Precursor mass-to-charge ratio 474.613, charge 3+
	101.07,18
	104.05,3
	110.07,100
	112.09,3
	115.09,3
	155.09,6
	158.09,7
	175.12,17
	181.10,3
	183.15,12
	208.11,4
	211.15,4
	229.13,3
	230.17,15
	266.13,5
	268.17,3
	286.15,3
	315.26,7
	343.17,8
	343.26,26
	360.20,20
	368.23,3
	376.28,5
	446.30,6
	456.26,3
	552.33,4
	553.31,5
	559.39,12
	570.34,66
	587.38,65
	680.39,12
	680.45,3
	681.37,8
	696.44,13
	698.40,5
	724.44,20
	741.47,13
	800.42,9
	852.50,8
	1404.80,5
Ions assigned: 175.12 y1 +R | 360.20 y4 +GGA | 570.34 y6 +PL | 698.40 y7 +Q | 343.26 b1 +(tmt)-I | 587.38 b3 +MI | 724.44 b4 +H | 852.50 b5 +Q | 158.09 y1-NH3 | 229.13 y2-NH3 | 286.15 y3-NH3 | 343.17 y4-NH3 | 456.26 y5-NH3 | 553.31 y6-NH3 | 681.37 y7-NH3 | 315.26 a1 | 446.30 a2 | 559.39 a3 | 696.44 a4 | 183.15 internal PL-CO | 211.15 internal PL | 266.13 internal HQ | 268.17 internal PLG | 101.07 Imm-Q | 104.05 Imm-M | 110.07 Imm-H | 112.09 Imm-R-NH3 | 230.17 tag ion
Plausible peptides:
  (tmt)-IMIHQPLGGAR: very strong
Mods: a TMT 6/10/11-plex tag on the N-terminus
Molecular formula: C60[13C]4H109N18[15N]O15S
Bonds covered: 6 of 10
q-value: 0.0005
Taxon: Cupriavidus necator
Stretches of unproven order: M2-I3, P6-L7, G8-A10

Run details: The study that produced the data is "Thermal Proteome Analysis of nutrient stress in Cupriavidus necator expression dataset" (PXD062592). Sample origin: Cupriavidus necator H16. Conditions of this sample: strain: H16; material: cells. Digestion protease: trypsin. MS instrument: Q Exactive. The software merged each recognised isotope cluster into one peak at charge 1.